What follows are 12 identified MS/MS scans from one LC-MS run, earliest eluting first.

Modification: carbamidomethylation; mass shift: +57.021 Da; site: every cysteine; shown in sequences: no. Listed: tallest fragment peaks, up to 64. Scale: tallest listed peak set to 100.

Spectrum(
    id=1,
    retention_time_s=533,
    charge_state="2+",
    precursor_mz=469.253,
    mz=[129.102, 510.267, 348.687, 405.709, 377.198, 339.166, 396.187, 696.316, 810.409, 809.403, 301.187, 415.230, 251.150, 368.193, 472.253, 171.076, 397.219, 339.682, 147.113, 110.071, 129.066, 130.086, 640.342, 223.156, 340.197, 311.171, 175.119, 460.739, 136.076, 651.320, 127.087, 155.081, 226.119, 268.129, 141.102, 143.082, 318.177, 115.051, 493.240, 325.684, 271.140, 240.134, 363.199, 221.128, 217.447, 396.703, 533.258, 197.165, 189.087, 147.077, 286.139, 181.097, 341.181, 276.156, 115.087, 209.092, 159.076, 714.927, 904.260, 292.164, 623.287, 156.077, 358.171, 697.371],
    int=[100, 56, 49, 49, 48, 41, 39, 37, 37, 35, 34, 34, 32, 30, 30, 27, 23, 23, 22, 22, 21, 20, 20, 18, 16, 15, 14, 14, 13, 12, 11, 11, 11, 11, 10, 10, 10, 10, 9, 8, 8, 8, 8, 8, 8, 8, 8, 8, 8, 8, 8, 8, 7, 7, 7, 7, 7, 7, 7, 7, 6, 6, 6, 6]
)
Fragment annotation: 147.113 y1 +K, 276.156 y2 +E, 533.258 y4 +EQ, 696.316 y5 +Y, 809.403 y6 +L, 129.102 y1-H2O, 130.086 y1-NH3, 460.739 precursor-NH3++, 136.076 immonium Y, 810.409 y6 iso1
Peptide call: KLYEQEK (90%)
Monoisotopic mass: 936.4916 Da | Residues the ladder does not order: E4-Q5

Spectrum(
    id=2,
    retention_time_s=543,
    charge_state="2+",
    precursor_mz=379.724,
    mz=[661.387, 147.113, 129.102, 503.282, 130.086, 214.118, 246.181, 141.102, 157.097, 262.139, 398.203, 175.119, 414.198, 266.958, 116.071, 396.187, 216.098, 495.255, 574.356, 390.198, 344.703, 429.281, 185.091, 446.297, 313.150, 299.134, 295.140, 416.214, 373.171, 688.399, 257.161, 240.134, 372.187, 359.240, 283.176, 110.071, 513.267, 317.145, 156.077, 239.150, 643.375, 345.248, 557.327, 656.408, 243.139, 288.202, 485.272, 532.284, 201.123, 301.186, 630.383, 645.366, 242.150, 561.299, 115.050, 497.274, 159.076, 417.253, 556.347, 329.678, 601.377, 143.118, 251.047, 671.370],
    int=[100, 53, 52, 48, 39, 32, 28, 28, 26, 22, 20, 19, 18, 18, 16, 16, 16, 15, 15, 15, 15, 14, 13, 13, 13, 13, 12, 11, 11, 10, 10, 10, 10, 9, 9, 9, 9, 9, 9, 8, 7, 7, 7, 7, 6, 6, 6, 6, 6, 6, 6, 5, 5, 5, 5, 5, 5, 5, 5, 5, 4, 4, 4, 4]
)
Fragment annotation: 147.113 y1 +K, 246.181 y2 +V, 345.248 y3 +V, 446.297 y4 +T, 574.356 y5 +Q, 661.387 y6 +S, 185.091 b2 +PS, 313.150 b3 +Q, 414.198 b4 +T, 513.267 b5 +V, 129.102 y1-H2O, 130.086 y1-NH3, 556.347 y5-H2O, 557.327 y5-NH3, 643.375 y6-H2O, 295.140 b3-H2O, 396.187 b4-H2O, 495.255 b5-H2O, 157.097 a2, 485.272 a5, 201.123 int(TV), 216.098 int(SQ), 299.134 int(SQT-H2O), 317.145 int(SQT), 416.214 int(SQTV)
Peptide call: PSQTVVK (99%)
Monoisotopic mass: 757.4334 Da | Residues the ladder does not order: none

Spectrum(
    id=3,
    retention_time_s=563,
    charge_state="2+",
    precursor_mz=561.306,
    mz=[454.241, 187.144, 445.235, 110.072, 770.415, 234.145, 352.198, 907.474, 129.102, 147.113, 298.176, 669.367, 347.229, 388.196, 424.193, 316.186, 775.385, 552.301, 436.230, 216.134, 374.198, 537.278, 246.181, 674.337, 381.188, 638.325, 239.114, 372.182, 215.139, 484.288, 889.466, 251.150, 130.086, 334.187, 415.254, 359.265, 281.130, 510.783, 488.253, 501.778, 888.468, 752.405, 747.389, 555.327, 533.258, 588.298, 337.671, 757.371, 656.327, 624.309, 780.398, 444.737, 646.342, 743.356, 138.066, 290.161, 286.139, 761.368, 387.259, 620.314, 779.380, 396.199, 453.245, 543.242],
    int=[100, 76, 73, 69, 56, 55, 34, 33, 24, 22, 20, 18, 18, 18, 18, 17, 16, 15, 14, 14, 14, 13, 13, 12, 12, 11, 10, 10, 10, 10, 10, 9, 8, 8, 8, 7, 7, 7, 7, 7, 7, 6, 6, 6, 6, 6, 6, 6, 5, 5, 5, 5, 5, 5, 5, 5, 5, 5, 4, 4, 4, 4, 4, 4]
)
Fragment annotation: 147.113 y1 +K, 234.145 y2 +S, 347.229 y3 +L, 484.288 y4 +H, 555.327 y5 +A, 669.367 y6 +N, 770.415 y7 +T, 907.474 y8 +H, 454.241 y8++, 510.783 y9++ +L, 215.139 b2 +TL, 352.198 b3 +H, 453.245 b4 +T, 638.325 b6 +NA, 775.385 b7 +H, 388.196 b7++, 888.468 b8 +L, 444.737 b8++, 488.253 b9++ +S, 129.102 y1-H2O, 130.086 y1-NH3, 216.134 y2-H2O, 752.405 y7-H2O, 889.466 y8-H2O, 445.235 y8-H2O++, 501.778 y9-H2O++, 334.187 b3-H2O, 620.314 b6-H2O, 757.371 b7-H2O, 187.144 a2, 747.389 a7, 552.301 precursor-H2O++, 239.114 int(HT), 251.150 int(LH), 424.193 int(HTNA), 436.230 int(NAHL), 110.072 immonium H
Peptide call: TLHTNAHLSK (99%)
Monoisotopic mass: 1120.5989 Da | Residues the ladder does not order: none

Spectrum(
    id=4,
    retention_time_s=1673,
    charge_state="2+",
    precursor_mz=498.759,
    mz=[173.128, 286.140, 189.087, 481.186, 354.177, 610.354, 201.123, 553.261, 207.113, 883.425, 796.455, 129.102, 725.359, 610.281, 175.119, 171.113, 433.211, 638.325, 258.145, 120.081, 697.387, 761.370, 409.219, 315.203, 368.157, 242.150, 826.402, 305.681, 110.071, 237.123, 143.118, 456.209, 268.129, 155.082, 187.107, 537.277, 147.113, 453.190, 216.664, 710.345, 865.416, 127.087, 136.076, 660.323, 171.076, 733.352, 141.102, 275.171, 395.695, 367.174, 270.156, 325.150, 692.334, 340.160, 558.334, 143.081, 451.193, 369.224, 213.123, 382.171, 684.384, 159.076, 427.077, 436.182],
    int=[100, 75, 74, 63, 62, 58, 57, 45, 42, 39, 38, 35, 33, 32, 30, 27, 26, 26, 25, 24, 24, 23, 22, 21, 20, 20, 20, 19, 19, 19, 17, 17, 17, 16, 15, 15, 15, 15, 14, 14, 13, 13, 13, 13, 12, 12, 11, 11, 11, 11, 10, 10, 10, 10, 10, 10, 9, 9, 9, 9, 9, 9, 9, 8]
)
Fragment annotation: 175.119 y1 +R, 409.219 y3 +SF, 537.277 y4 +Q, 638.325 y5 +T, 725.359 y6 +S, 826.402 y7 +T, 883.425 y8 +G, 171.113 b2 +LG, 354.177 y6-H2O++, 865.416 y8-H2O, 433.211 y8-H2O++, 143.118 a2, 120.081 immonium F
Peptide call: LGTSTQSFR (99%)
Monoisotopic mass: 995.5036 Da | Residues the ladder does not order: S7-F8

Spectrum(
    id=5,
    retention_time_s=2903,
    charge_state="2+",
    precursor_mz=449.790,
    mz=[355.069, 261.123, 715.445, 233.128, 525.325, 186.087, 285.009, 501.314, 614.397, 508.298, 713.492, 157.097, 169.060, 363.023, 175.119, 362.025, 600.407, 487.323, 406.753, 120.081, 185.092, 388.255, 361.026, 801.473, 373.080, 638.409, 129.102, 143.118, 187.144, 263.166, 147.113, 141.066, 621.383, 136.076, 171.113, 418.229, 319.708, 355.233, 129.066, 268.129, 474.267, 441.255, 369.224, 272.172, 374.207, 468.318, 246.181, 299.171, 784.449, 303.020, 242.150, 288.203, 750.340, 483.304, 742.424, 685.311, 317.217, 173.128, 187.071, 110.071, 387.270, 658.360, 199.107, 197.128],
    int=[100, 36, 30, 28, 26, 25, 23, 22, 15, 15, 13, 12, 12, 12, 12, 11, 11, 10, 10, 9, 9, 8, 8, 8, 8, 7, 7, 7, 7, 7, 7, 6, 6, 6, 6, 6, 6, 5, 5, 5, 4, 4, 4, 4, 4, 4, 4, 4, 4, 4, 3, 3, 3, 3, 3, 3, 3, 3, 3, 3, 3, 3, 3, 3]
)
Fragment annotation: 147.113 y1 +K, 246.181 y2 +V, 317.217 y3 +A, 388.255 y4 +A, 487.323 y5 +V, 600.407 y6 +L, 713.492 y7 +L, 186.087 b2 +GQ, 299.171 b3 +L, 129.102 y1-H2O, 169.060 b2-NH3
Peptide call: GQLLVAAVK (90%)
Monoisotopic mass: 897.5648 Da | Residues the ladder does not order: G1-Q2

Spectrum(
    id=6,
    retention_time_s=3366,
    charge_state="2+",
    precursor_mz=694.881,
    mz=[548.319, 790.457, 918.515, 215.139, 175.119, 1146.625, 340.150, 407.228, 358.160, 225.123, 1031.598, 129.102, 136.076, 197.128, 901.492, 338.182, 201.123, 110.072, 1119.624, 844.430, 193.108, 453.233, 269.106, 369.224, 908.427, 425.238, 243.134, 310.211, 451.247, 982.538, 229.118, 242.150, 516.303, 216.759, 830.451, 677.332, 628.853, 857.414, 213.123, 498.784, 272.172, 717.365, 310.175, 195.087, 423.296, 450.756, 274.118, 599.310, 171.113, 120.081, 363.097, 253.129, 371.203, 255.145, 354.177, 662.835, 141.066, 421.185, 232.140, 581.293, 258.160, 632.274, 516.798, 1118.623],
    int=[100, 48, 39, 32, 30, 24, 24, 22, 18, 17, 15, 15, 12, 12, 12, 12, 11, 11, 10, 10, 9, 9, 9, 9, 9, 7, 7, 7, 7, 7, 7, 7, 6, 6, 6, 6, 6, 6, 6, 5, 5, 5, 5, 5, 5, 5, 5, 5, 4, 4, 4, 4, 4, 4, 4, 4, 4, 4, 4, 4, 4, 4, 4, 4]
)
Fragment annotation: 175.119 y1 +R, 338.182 y2 +Y, 548.319 y4 +PI, 790.457 y5 +K[+114.0429], 918.515 y6 +Q, 1031.598 y7 +L, 516.303 y7++, 1146.625 y8 +D, 243.134 b2 +EL, 358.160 b3 +D, 901.492 y6-NH3, 451.247 y6-NH3++, 225.123 b2-H2O, 340.150 b3-H2O, 453.233 b4-H2O, 581.293 b5-H2O, 215.139 a2, 201.123 int(LD-CO), 229.118 int(LD), 242.150 int(LQ), 371.203 int(QK[+114.0429]), 599.310 int(DLQK[+114.0429]), 136.076 immonium Y
Peptide call: ELDLQK[+114.0429]PIYR (99%)
Monoisotopic mass: 1387.7460 Da | Residues the ladder does not order: E1-L2, P7-I8

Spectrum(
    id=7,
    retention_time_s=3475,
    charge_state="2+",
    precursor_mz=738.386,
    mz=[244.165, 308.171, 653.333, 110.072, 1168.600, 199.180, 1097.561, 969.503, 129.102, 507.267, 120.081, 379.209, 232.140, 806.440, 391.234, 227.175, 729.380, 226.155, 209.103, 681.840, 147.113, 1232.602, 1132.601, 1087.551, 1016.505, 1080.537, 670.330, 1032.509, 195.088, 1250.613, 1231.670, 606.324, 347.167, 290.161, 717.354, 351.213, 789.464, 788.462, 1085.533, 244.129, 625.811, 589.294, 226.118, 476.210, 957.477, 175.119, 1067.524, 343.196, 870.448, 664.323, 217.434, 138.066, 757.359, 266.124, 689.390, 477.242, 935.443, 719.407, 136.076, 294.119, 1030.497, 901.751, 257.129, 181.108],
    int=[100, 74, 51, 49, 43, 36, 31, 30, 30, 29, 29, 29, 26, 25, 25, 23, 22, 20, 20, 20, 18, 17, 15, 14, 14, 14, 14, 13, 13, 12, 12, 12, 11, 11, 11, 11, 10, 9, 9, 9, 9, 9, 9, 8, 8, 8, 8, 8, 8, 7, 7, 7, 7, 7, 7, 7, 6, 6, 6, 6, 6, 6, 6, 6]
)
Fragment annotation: 147.113 y1 +K, 244.165 y2 +P, 391.234 y3 +F, 606.324 y5 +SQ, 719.407 y6 +L, 806.440 y7 +S, 969.503 y8 +Y, 1097.561 y9 +Q, 1168.600 y10 +A, 653.333 y11++ +H, 681.840 y12++ +G, 308.171 b3 +LGH, 379.209 b4 +A, 507.267 b5 +Q, 670.330 b6 +Y, 757.359 b7 +S, 870.448 b8 +L, 957.477 b9 +S, 1085.533 b10 +Q, 1232.602 b11 +F, 129.102 y1-H2O, 226.155 y2-H2O, 589.294 y5-NH3, 1080.537 y9-NH3, 290.161 b3-H2O, 1067.524 b10-H2O, 351.213 a4, 729.380 precursor-H2O++, 181.108 int(HA-CO), 195.088 int(GH), 209.103 int(HA), 266.124 int(GHA), 110.072 immonium H, 120.081 immonium F, 136.076 immonium Y
Peptide call: LGHAQYSLSQFPK (99%)
Monoisotopic mass: 1474.7569 Da | Residues the ladder does not order: none

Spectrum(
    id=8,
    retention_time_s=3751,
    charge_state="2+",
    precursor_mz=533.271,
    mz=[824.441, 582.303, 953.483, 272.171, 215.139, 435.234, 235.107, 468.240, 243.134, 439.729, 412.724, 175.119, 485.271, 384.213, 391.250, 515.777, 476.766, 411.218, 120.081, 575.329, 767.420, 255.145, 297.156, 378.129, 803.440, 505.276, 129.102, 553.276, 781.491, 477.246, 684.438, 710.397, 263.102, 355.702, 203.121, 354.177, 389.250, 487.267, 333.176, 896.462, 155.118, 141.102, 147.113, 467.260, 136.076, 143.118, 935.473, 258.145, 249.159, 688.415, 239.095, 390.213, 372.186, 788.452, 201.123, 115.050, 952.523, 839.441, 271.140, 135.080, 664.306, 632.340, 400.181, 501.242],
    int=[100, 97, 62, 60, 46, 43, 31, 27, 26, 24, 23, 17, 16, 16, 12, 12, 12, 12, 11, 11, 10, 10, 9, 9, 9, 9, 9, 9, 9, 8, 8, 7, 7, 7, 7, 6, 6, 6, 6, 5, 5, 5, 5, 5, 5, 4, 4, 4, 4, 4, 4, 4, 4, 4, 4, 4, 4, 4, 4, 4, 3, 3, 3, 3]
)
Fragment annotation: 147.113 y1 +K, 389.250 y2 +K[+114.0429], 575.329 y3 +W, 688.415 y4 +I, 803.440 y5 +D, 263.102 b2 +DF, 378.129 b3 +D, 129.102 y1-H2O, 235.107 a2, 120.081 immonium F
Peptide call: DFDIWK[+114.0429]K (90%)
Monoisotopic mass: 1064.5291 Da | Residues the ladder does not order: D1-F2

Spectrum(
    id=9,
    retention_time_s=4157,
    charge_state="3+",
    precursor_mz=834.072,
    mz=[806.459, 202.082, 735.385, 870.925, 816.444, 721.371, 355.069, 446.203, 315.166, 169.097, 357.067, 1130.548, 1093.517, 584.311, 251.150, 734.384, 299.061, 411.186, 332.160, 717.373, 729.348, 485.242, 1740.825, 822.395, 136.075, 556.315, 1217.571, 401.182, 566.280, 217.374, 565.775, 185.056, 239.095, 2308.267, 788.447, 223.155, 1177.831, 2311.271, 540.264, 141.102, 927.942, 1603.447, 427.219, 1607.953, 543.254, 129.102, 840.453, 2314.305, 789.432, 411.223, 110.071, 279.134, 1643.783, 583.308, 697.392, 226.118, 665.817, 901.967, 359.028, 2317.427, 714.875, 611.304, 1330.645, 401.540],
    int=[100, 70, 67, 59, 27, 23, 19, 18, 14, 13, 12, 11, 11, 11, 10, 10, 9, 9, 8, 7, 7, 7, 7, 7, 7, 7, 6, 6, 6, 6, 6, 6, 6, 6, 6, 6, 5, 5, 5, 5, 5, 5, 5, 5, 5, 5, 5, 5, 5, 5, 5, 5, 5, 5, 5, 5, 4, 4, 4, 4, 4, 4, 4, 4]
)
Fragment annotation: 411.223 y3 +YTK, 540.264 y4 +E, 1130.548 y9, 565.775 y9++, 1217.571 y10 +S, 1330.645 y11 +L, 1643.783 y14 +PTD, 822.395 y14++, 1740.825 y15 +P, 870.925 y15++, 927.942 y16++ +N, 1093.517 y19++ +PAY, 729.348 y19+++, 202.082 b2 +SN, 315.166 b3 +L, 129.102 y1-H2O, 185.056 b2-NH3, 332.160 int(PAY), 411.186 int(PPTD), 427.219 int(PTDL), 446.203 int(PAYN), 543.254 int(PAYNP), 611.304 int(PPTDLS), 110.071 immonium H, 136.075 immonium Y, 566.280 y9++ iso1
Peptide call: SNLPAYNPPTDLSPQEHVEYTK (90%)
Monoisotopic mass: 2499.1918 Da | Residues the ladder does not order: S1-N2, P4-Y6, P9-D11, P14-V18, Y20-K22

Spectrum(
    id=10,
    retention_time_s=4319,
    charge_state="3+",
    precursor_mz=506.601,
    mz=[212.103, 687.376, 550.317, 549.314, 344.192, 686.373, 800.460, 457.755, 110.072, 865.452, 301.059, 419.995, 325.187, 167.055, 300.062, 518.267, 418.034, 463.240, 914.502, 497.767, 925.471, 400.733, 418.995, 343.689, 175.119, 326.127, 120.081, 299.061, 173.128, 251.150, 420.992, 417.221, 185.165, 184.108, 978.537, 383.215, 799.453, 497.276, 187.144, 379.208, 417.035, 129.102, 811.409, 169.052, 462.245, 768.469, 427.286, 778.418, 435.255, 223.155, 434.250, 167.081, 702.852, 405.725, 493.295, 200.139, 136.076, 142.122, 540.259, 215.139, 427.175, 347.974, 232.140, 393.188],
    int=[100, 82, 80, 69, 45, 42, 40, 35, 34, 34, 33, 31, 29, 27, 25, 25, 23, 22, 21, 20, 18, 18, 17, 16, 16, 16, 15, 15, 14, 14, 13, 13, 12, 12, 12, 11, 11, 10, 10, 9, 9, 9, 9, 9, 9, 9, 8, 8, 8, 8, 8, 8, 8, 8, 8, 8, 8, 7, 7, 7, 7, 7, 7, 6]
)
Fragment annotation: 175.119 y1 +R, 417.221 y3 +NQ, 518.267 y4 +T, 778.418 y6 +FI, 865.452 y7 +S, 978.537 y8 +I, 702.852 y12++, 215.139 b2 +LT, 540.259 b5 +GMH, 187.144 a2, 110.072 immonium H, 120.081 immonium F
Peptide call: LTGMHISFITNQR (90%)
Monoisotopic mass: 1516.7820 Da | Residues the ladder does not order: G3-H5, F8-I9, N11-Q12

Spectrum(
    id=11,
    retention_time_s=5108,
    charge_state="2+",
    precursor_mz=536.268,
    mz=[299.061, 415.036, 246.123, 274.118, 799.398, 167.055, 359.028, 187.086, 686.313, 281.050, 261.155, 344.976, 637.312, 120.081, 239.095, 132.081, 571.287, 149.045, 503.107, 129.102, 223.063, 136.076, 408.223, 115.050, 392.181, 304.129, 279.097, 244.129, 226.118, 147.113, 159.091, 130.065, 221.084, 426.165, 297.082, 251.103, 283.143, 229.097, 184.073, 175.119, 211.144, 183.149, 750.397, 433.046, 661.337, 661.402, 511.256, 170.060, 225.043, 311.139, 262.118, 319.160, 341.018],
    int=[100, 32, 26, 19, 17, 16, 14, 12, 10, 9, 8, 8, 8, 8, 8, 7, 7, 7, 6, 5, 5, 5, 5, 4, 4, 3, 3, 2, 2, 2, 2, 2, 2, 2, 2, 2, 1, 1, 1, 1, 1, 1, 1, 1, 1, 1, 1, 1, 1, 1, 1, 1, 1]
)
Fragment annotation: 175.119 y1 +R, 637.312 y5, 319.160 y5++, 750.397 y6 +L, 262.118 y4-NH3++, 304.129 b3-H2O, 120.081 immonium F
Peptide call: SSFLPSFMR (90%)
Monoisotopic mass: 1070.5219 Da | Residues the ladder does not order: S1-F3, P5-M8
Probable co-eluting peptide: SWIDYFNK [z=2] - 147.113 y1, 261.155 y2, 274.118 b2, 408.223 y3, 571.287 y4, 686.313 y5, 799.398 y6

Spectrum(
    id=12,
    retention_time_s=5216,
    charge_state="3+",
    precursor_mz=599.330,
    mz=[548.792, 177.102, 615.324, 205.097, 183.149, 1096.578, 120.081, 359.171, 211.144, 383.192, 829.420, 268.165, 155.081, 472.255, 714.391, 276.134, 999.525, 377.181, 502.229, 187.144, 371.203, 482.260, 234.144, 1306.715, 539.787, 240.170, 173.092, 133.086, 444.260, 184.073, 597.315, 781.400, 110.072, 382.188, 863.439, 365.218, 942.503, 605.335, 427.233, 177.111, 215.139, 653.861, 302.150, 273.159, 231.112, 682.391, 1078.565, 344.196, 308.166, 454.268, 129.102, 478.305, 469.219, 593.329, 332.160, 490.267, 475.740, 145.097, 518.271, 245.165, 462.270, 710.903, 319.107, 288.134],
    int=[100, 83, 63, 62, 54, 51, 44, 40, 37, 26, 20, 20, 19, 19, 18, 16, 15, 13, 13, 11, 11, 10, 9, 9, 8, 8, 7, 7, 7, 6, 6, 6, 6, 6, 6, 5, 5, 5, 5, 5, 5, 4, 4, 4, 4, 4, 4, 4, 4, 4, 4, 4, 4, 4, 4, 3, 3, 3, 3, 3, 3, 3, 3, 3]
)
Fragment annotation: 234.144 y2 +SK, 371.203 y3 +H, 518.271 y4 +F, 615.324 y5 +P, 308.166 y5++, 714.391 y6 +V, 829.420 y7 +D, 942.503 y8 +I, 999.525 y9 +G, 1096.578 y10 +P, 548.792 y10++, 605.335 y11++ +L, 1306.715 y12 +P, 653.861 y12++, 205.097 b2 +GF, 276.134 b3 +A, 377.181 b4 +T, 490.267 b5 +I, 129.102 y1-H2O, 597.315 y5-H2O, 1078.565 y10-H2O, 539.787 y10-H2O++, 359.171 b4-H2O, 472.255 b5-H2O, 682.391 b7-H2O, 177.102 a2, 462.270 a5, 593.329 precursor-H2O+++, 145.097 int(AT-CO), 155.081 int(PG), 173.092 int(AT), 183.149 int(IP-CO), 187.144 int(TI-CO), 211.144 int(IP), 215.139 int(TI), 268.165 int(LPG), 344.196 int(VPF), 365.218 int(PLPG), 382.188 int(PFH), 383.192 int(PGID), 469.219 int(PFHS), 478.305 int(PLPGI), 482.260 int(PGIDV), 110.072 immonium H, 120.081 immonium F
Peptide call: GFATIPLPGIDVPFHSK (99%)
Monoisotopic mass: 1794.9669 Da | Residues the ladder does not order: G1-F2, S16-K17

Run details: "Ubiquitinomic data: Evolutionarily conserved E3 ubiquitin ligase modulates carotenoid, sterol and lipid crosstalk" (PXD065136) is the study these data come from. Species of origin: Phaffia rhodozyma. Proteins were extracted from 12 h cultures in urea buffer, alkylated with iodoacetamide, digested with trypsin and desalted on C18. K-ε-GG peptides were enriched by antibody. Analysis used nanoLC C18 on a Q Exactive HF-X in positive mode, DDA top20 with HCD. Recorded for this sample: strain: CBS 6938; material: cells; time: 12 h culture; extract: K-ε-GG ubiquitin remnant peptide enrichment. Proteolytic enzyme: trypsin. Instrument: Q Exactive HF-X (fragmentation by HCD).